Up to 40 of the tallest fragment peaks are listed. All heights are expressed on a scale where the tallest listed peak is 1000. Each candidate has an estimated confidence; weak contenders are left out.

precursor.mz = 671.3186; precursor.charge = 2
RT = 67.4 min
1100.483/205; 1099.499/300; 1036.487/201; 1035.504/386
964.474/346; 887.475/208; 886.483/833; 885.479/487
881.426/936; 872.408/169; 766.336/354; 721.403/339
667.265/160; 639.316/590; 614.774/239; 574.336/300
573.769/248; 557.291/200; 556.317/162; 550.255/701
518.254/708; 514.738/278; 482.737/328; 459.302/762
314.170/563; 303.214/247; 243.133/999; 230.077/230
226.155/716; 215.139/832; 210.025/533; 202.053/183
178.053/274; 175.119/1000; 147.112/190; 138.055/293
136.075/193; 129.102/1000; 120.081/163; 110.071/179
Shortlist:
1) LEAM[Oxidation]C[Carbamidomethyl]FDGVKR: firm, 99%
Modified residues: oxidation on M4 and carbamidomethylation on C5 | Chemical formula: C56H92N16O18S2 | Theoretical neutral mass: 1340.6217 Da | Bond coverage: 9 of 10 | Protein: Eukaryotic translation initiation factor 1A, X-chromosomal (EIF1AX, P47813) | Species: Homo sapiens | Residues the ladder does not order: G8-V9
Assignments:
  120.081 F immonium
  175.119 y_1
  215.139 a_2
  243.133 b_2
  303.214 y_2
  314.170 b_3
  459.302 y_4
  482.737 y_8-CH4SO 2+
  514.738 y_8 2+
  518.254 y_9-CH4SO 2+
  550.255 y_9 2+
  556.317 y_5-H2O
  574.336 y_5
  614.774 y_10 2+
  639.316 precursor-CH4SO 2+
  721.403 y_6
  881.426 y_7
  1035.504 y_9-CH4SO
  1099.499 y_9

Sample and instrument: Species: Homo sapiens. Recorded for this sample: strain: primary erythroid progenitor (CFU-E) cells; material: whole cell lysate; clinical group: healthy donor; treatment: unstimulated, growth factor deprived; method: label-free LC-MS/MS, Q Exactive. The digest was prepared with trypsin. Spectra were acquired by HCD fragmentation.